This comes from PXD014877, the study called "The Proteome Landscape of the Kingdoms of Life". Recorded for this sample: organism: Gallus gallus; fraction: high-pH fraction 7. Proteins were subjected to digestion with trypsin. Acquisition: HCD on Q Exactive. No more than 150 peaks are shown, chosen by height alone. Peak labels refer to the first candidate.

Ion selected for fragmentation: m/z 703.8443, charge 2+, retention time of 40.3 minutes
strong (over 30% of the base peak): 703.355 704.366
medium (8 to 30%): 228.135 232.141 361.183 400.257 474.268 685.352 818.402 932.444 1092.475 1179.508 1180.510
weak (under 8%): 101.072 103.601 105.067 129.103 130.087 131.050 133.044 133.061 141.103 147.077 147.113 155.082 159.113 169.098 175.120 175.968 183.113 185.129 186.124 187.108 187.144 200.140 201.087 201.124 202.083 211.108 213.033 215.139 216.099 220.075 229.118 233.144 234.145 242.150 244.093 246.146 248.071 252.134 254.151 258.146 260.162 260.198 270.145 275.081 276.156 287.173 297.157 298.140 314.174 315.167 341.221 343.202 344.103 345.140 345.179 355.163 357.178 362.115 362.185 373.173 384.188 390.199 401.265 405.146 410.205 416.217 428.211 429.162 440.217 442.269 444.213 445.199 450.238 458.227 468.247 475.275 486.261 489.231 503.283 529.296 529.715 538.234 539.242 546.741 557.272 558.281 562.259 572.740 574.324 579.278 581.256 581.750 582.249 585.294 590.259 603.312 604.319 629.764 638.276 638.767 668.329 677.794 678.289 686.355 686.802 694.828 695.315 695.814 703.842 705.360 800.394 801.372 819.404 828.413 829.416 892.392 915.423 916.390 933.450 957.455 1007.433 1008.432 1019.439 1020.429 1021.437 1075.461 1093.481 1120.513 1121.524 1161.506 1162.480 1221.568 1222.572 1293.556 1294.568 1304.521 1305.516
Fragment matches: y1 = 147.113, y4 = 400.257, y8 = 828.413, y9 = 957.455, y10 = 1120.513, y11 = 1221.568, b2 = 287.173, b3 = 450.238, b4 = 579.278, b7 = 892.392, b8 = 1007.433, b10 = 1161.506, b10^2+ = 581.256, y1-H2O = 129.103, y1-NH3 = 130.087, y7-H2O^2+ = 357.178, b2-NH3 = 270.145, b4-NH3 = 562.259, b6-H2O^2+ = 373.173, b10-NH3^2+ = 572.740, p-H2O^2+ = 694.828, p^2+ = 703.842, y8 isotope = 829.416, b8 isotope = 1008.432, y10 isotope = 1121.524, y11 isotope = 1222.572
Candidates, best first:
  K[Carbamidomethyl]TYEPSEDPGVK	fairly confident
PTMs: carbamidomethylation on K1
Molecular formula: C61H95N15O23
Precursor mass error: +1.1 ppm
Bond coverage: 8 of 11
Measured neutral mass: 1405.674 Da